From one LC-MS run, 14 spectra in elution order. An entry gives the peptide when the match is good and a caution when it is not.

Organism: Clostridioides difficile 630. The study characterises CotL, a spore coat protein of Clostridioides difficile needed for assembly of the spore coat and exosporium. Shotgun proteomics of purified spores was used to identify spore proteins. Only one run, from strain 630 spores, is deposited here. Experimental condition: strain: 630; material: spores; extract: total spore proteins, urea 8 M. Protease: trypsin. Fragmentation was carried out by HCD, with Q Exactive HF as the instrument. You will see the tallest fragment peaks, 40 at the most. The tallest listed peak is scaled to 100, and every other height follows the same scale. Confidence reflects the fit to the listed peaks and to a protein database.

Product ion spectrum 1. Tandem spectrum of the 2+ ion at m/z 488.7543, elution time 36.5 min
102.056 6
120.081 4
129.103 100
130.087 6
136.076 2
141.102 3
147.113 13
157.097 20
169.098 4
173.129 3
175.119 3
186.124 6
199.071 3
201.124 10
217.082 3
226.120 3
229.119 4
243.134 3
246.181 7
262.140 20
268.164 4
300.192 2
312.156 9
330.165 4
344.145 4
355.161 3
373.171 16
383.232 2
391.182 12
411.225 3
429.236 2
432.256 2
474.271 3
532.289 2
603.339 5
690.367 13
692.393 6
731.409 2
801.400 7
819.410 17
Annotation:
147.113 y1 +K
262.140 y2 +D
391.182 y3 +E
603.339 y5 +IV
690.367 y6 +S
819.410 y7 +E
157.097 b2 +GV
373.171 b4 +ES
130.087 y1-17
801.400 y7-18
355.161 b4-18
129.103 a2
173.129 internal SI-28
199.071 internal ES-18
201.124 internal SI
217.082 internal ES
229.119 internal VE
300.192 internal SIV
312.156 internal ESI-18
330.165 internal ESI
344.145 internal VED
429.236 internal VESI
102.056 immonium E
Top hit: GVESIVEDK isolated at M+1 - firm
Species: Clostridioides difficile
Neutral mass: 975.494 Da (M+1 peak)

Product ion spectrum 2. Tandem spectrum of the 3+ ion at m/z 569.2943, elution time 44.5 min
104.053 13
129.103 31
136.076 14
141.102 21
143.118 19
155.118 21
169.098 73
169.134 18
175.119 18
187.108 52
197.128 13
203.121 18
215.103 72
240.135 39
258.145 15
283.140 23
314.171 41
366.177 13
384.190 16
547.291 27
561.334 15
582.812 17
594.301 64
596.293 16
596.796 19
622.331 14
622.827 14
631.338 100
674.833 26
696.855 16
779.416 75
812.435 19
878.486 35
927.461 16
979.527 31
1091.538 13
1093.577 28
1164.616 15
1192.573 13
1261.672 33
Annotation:
175.119 y1 +R
594.301 y5
779.416 y6 +K[Carbamidomethyl]
878.486 y7 +V
979.527 y8 +T
1093.577 y9 +N
547.291 y9(2+)
1164.616 y10 +A
582.812 y10(2+)
1261.672 y11 +P
631.338 y11(2+)
696.855 y12(2+) +M
215.103 b2 +VD
314.171 b3 +V
927.461 b9
622.331 y11-18(2+)
622.827 y11-17(2+)
187.108 a2
141.102 internal PA-28
169.098 internal PA
283.140 internal PAN
384.190 internal PANT
104.053 immonium M
Top hit: VDVMPANTVK[Carbamidomethyl]GSQFR - fair
Neutral mass: 1704.861 Da

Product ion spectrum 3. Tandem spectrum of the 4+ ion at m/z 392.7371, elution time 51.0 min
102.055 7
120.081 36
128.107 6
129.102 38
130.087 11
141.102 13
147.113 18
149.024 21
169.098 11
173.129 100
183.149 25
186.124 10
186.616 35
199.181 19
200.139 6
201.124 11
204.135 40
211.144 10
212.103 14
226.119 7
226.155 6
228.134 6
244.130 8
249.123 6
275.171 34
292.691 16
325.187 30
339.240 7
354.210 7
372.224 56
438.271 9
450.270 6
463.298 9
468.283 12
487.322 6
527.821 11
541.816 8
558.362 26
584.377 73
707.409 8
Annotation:
147.113 y1 +K
204.135 y2 +G
275.171 y3 +A
372.224 y4 +P
186.616 y4(2+)
226.155 b2 +KP
339.240 b3 +I
468.283 b4 +E
541.816 b9(2+)
129.102 y1-18
130.087 y1-17
186.124 y2-18
450.270 b4-18
226.119 internal PAG
102.055 immonium E
120.081 immonium F
Top hit: KPIEKPIFEIPAGK isolated at M+1 - firm
Species: Clostridioides difficile
Neutral mass: 1566.919 Da (M+1 peak)

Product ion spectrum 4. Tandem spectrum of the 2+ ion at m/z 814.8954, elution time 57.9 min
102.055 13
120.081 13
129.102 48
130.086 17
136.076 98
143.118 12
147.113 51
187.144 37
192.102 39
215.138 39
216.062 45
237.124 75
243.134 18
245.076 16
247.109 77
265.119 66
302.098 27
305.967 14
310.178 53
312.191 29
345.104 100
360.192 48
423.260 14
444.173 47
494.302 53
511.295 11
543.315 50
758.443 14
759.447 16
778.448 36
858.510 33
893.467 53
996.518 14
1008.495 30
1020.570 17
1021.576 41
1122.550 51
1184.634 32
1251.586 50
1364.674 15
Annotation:
147.113 y1 +K
310.178 y2 +Y
423.260 y3 +L
494.302 y4 +A
778.448 y7 +GNI
893.467 y8 +N[Deamidated]
1008.495 y9 +D
1122.550 y10 +N
1251.586 y11 +E
1364.674 y12 +I
265.119 b2 +YT
129.102 y1-18
130.086 y1-17
247.109 b2-18
360.192 b3-18
237.124 a2
187.144 internal TI-28
215.138 internal TI
243.134 internal IE
345.104 internal NDN[Deamidated]
102.055 immonium E
136.076 immonium Y
Top hit: YTIENDN[Deamidated]GNIALYK - firm
Precursor mass error: +2.0 ppm
Species: Clostridioides difficile
Neutral mass: 1627.776 Da

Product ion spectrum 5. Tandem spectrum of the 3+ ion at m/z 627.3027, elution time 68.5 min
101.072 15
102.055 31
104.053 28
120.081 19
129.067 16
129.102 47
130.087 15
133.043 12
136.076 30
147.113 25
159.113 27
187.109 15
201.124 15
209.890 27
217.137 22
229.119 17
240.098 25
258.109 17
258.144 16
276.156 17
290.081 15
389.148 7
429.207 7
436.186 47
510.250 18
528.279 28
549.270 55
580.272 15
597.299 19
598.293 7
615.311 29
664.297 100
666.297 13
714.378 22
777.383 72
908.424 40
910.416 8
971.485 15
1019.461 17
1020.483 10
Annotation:
147.113 y1 +K
276.156 y2 +E
436.186 y3 +C[Carbamidomethyl]
549.270 y4 +L
664.297 y5 +D
777.383 y6 +I
908.424 y7 +M
429.207 b4
528.279 b5 +V
615.311 b6 +S
714.378 b7 +V
971.485 b9 +EQ
129.102 y1-18
130.087 y1-17
258.144 y2-18
1019.461 y8-17
597.299 b6-18
159.113 internal VS-28
187.109 internal VS
201.124 internal VE-28
229.119 internal VE
240.098 internal EQ-18
258.109 internal EQ
290.081 internal C[Carbamidomethyl]E
389.148 internal EQM
101.072 immonium Q
102.055 immonium E
104.053 immonium M
133.043 immonium C(cam)
Top hit: DKNAVSVEQMIDLC[Carbamidomethyl]EK isolated at M+1 - firm
Species: Clostridioides difficile
Neutral mass: 1878.886 Da (M+1 peak)

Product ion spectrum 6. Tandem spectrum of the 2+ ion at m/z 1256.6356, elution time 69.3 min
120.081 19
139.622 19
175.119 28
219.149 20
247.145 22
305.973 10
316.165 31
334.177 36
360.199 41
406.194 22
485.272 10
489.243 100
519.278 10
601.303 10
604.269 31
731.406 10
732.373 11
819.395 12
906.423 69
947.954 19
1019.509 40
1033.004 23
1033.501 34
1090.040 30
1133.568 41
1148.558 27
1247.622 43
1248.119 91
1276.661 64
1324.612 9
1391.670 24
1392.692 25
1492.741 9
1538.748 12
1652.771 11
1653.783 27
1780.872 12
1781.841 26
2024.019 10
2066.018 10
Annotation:
175.119 y1 +R
360.199 y3 +GQ
489.243 y4 +E
604.269 y5 +D
732.373 y6 +K
819.395 y7 +S
906.423 y8 +S
1019.509 y9 +I
1148.558 y10 +E
1276.661 y11 +K
1391.670 y12 +D
1538.748 y13 +F
1653.783 y14 +N[Deamidated]
1781.841 y15 +Q
947.954 y16(2+) +I
2066.018 y18 +GN
1033.501 y18(2+)
1090.040 y19(2+) +I
1133.568 y20(2+) +S
247.145 b2 +VF
334.177 b3 +S
731.406 b7
1780.872 b16
2024.019 b18 +KD
316.165 b3-18
601.303 b6-17
219.149 a2
1247.622 precursor-18(2+)
1248.119 precursor-17(2+)
120.081 immonium F
Top hit: VFSIGNIQN[Deamidated]FDKEISSKDEGQR - fair; else VFSIGNIQNFDKEISSKDEGQR isolated at M+1 - speculative
Species: Clostridioides difficile
Neutral mass: 2511.257 Da

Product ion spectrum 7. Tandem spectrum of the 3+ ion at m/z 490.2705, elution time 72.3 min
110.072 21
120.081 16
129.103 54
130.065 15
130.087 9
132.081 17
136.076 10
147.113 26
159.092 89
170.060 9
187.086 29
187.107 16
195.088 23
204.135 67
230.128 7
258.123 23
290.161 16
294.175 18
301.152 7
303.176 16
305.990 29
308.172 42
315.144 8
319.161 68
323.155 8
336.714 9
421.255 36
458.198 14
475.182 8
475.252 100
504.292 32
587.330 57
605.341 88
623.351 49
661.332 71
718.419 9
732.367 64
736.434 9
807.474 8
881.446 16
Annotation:
147.113 y1 +K
204.135 y2 +G
319.161 y3 +D
475.252 y5 +GV
661.332 y6 +W
732.367 y7 +A
195.088 b2 +HG
308.172 b3 +L
421.255 b4 +L
623.351 b6 +TT
736.434 b7 +I
807.474 b8 +A
129.103 y1-18
130.087 y1-17
187.107 y2-17
301.152 y3-18
290.161 b3-18
504.292 b5-18
605.341 b6-18
303.176 b6-18(2+)
718.419 b7-18
230.128 internal AW-28
258.123 internal AW
315.144 internal AWG
110.072 immonium H
159.092 immonium W
Top hit: HGLLTTIAWGVDGK isolated at M+1 - firm
Species: Clostridioides difficile
Neutral mass: 1467.790 Da (M+1 peak)

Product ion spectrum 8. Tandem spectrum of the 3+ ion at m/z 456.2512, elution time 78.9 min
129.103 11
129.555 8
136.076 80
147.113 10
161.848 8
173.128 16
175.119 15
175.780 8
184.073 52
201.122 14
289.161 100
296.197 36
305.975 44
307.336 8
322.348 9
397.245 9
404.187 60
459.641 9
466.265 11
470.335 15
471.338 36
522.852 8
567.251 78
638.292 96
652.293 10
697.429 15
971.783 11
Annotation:
175.119 y1 +R
289.161 y2 +N
404.187 y3 +D
567.251 y4 +Y
638.292 y5 +A
201.122 b2 +LS
296.197 b3-18
173.128 a2
136.076 immonium Y
Top hit: LSILSTLAYDNR isolated at M+1 - firm
Species: Clostridioides difficile
Neutral mass: 1365.732 Da (M+1 peak)

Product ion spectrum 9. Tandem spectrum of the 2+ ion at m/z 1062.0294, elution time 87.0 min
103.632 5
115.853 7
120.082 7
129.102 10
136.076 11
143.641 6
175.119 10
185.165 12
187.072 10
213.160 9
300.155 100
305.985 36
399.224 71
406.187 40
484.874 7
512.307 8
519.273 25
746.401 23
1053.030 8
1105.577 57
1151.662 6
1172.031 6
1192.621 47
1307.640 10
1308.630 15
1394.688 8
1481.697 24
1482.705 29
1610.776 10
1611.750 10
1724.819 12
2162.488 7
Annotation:
175.119 y1 +R
406.187 y3 +AC[Carbamidomethyl]
519.273 y4 +I
746.401 y6 +NI
1105.577 y9 +PYV
1192.621 y10 +S
1307.640 y11 +D
1394.688 y12 +S
1481.697 y13 +S
1610.776 y14 +E
187.072 b2 +DA
300.155 b3 +I
399.224 b4 +V
512.307 b5 +I
1053.030 precursor-17(2+)
185.165 internal IV-28
213.160 internal IV
136.076 immonium Y
1482.705 y13 isotope
Top hit: DAIVIESSDSPYVNIIAC[Carbamidomethyl]R isolated at M+1 - firm
Species: Clostridioides difficile
Neutral mass: 2122.044 Da (M+1 peak)

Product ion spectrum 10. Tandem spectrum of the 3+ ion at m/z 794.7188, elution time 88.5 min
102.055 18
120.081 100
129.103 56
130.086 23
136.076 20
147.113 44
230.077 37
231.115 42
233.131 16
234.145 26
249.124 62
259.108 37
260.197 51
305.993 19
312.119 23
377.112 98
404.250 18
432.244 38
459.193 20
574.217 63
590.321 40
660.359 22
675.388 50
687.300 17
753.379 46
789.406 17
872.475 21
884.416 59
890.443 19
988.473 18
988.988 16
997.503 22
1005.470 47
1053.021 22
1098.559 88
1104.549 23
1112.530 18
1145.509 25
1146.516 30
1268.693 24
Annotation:
147.113 y1 +K
260.197 y2 +I
432.244 y4 +GD
660.359 y6 +LD
789.406 y7 +E
890.443 y8 +T
1005.470 y9 +D
1104.549 y10 +V
988.473 y17(2+)
129.103 y1-18
130.086 y1-17
259.108 b2-18
1145.509 b10-18
102.055 a1
249.124 a2
120.081 immonium F
1146.516 b10-18 isotope
Top hit: EFGAEMLRDNIVDTELDGDIK isolated at M+2 - good
Species: Clostridioides difficile
Neutral mass: 2381.135 Da (M+2 peak)

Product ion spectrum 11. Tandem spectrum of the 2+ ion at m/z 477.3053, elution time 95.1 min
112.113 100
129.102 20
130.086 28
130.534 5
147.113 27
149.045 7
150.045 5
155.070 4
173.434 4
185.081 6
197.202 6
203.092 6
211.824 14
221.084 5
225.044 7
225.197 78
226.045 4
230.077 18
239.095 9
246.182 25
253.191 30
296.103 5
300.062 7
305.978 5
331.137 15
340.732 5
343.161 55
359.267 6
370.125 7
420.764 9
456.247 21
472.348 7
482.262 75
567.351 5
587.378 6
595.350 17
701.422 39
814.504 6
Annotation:
147.113 y1 +K
246.182 y2 +V
359.267 y3 +I
472.348 y4 +L
587.378 y5 +D
701.422 y6 +N
814.504 y7 +L
253.191 b2 +[Delta:H(2)C(2)]-IL
482.262 b4 +ND
595.350 b5 +L
129.102 y1-18
130.086 y1-17
112.113 a1
225.197 a2
567.351 a5
230.077 internal ND
343.161 internal LND
456.247 internal LNDL
Top hit: [Delta:H(2)C(2)]-ILNDLIVK - good
Precursor mass error: +0.3 ppm
Species: Clostridioides difficile
Neutral mass: 952.596 Da

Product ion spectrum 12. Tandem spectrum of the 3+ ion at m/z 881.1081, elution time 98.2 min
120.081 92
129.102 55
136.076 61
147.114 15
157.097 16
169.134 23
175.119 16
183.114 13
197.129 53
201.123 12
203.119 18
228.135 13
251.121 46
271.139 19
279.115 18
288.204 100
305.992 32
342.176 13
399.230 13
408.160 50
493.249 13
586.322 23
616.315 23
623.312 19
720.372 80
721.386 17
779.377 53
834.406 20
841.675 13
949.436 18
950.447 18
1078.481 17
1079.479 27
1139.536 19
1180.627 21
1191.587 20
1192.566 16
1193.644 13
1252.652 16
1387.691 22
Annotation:
175.119 y1 +R
288.204 y2 +L
623.312 y5 +YGD
720.372 y6 +P
834.406 y7 +N
949.436 y8 +D
1078.481 y9 +E
1191.587 y10 +I
1387.691 y12 +PV
279.115 b2 +FM
408.160 b3 +E
1139.536 b9
1252.652 b10 +I
251.121 a2
169.134 internal PV-28
197.129 internal PV
120.081 immonium F
136.076 immonium Y
950.447 y8 isotope
1079.479 y9 isotope
Top hit: FMEIVN[Deamidated]KFEIPVIEDNPYGDLR isolated at M+2 - good
Species: Clostridioides difficile
Neutral mass: 2640.302 Da (M+2 peak)

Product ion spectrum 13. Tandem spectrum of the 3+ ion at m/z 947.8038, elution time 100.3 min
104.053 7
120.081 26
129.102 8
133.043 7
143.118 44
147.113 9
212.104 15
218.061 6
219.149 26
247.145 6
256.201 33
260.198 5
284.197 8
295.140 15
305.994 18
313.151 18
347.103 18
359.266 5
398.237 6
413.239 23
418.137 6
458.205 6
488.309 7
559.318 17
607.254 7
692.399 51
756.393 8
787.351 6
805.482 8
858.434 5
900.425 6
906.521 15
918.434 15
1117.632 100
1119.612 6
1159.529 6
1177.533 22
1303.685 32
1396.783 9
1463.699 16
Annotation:
147.113 y1 +K
260.198 y2 +L
359.266 y3 +V
488.309 y4 +E
692.399 y6 +GF
805.482 y7 +I
906.521 y8 +T
1117.632 y10 +PN
559.318 y10(2+)
1303.685 y12 +GE
1463.699 y13 +C[Carbamidomethyl]
247.145 b2 +FV
607.254 b6
918.434 b9 +PTI
129.102 y1-18
458.205 b5-18
787.351 b8-18
900.425 b9-18
219.149 a2
212.104 internal PN
218.061 internal C[Carbamidomethyl]G
295.140 internal PNT-18
313.151 internal PNT
347.103 internal C[Carbamidomethyl]GE
418.137 internal AC[Carbamidomethyl]GE
104.053 immonium M
120.081 immonium F
133.043 immonium C(cam)
Top hit: FVGGDMPTIM[Oxidation]AGLAC[Carbamidomethyl]GEPNTIGFEVLK isolated at M+1 - good
Neutral mass: 2840.390 Da (M+1 peak)

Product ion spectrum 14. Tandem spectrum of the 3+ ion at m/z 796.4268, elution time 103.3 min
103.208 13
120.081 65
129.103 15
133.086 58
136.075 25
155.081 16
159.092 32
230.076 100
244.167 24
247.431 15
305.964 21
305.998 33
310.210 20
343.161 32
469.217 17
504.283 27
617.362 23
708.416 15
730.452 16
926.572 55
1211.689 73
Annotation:
244.167 y2 +PK
504.283 y4 +PY
617.362 y5 +L
730.452 y6 +I
926.572 y8 +PV
1211.689 y11 +PGM
230.076 b2 +DN
343.161 b3 +I
129.103 y1-18
155.081 internal PG
310.210 internal PVI
120.081 immonium F
136.075 immonium Y
159.092 immonium W
Top hit: DNIVTPANW[Oxidation]FPGMPVILPYPK isolated at M+2 - fair; else DNIVTPANWFPGM[Oxidation]PVILPYPK isolated at M+2 - speculative
Species: Clostridioides difficile
Neutral mass: 2386.259 Da (M+2 peak)